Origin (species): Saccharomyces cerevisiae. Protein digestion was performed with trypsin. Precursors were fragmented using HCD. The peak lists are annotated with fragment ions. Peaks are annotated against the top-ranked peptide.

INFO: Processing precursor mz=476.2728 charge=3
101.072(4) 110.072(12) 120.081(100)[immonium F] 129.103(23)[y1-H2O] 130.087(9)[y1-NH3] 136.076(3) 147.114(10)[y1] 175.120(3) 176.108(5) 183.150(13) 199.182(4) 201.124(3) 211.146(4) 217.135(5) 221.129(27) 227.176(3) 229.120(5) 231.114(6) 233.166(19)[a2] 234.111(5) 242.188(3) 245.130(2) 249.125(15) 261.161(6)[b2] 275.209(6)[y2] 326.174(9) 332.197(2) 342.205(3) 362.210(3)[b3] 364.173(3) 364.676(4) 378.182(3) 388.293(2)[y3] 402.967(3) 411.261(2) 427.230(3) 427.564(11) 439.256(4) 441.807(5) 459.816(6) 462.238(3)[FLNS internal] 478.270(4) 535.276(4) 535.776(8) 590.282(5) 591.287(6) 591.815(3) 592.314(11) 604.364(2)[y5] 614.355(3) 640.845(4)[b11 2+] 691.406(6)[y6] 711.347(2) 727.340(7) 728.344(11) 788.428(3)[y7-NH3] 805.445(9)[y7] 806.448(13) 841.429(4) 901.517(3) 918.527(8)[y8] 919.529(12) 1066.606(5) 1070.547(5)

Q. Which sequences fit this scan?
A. {"IFTFLNSSEIKK": 0.99}

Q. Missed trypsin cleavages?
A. 1 found, after K11.